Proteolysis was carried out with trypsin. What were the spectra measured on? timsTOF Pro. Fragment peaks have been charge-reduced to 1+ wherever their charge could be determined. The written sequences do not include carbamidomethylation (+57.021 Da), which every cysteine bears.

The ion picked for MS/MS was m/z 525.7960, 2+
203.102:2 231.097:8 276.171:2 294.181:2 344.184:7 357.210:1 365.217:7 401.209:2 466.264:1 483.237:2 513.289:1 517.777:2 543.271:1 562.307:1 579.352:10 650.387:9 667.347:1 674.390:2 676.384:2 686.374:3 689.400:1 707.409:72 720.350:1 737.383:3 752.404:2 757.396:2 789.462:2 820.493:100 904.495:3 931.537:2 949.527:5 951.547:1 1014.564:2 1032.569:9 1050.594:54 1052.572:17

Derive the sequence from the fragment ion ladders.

The uncharged mass of the precursor at m/z 525.7960 (2+) is 1049.577 Da.

The y ladder begins at 19.018 (water plus a proton) and is read from the C-terminus:
y2 294.181: +275.163 = perhaps F + K (order unknown)
y3 365.217: +71.036 = A
y? 579.352: +214.135 = perhaps L/I + T (order unknown)
y? 650.387: +71.035 = A
y? 707.409: +57.022 = G
y? 820.493: +113.084 = L/I
y? 949.527: +129.034 = E
Remaining mass between the last y ion and MH+: 101.06 = T

Here is the b series, read from the N-terminus and starting from a proton (1.007):
b2 231.097: +230.090 = perhaps E + T, or M + V (order unknown)
b3 344.184: +113.087 = L/I
b4 401.209: +57.025 = G
b6 686.374: +285.165 = perhaps V + W (order unknown)
b7 757.396: +71.022 = A
From: last b ion; to: whole peptide (MH+ - H2O); difference: 275.18 = perhaps F + K (order unknown)

Putting the steps together: TELGA[214.135 Da]A[275.163 Da]. This is not a full sequence. Any L could be I.

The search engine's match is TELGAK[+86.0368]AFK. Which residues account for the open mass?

214.135: K[+86.0368], 214.132 by calculation
275.163: FK, 275.163 by calculation
The peptide's calculated mass is 1049.576 Da.

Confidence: 90%
Matched peaks: 203.10 a2 | 231.10 b2 | 276.17 y2-18 | 294.18 y2 | 344.18 b3 | 357.21 internal-AK[+86.0368]A | 365.22 y3 | 401.21 b4 | 466.26 y8-18^2+ | 579.35 y4 | 650.39 y5 | 686.37 b6 | 707.41 y6 | 757.40 b7 | 820.49 y7 | 904.50 b8 | 931.54 y8-18 | 949.53 y8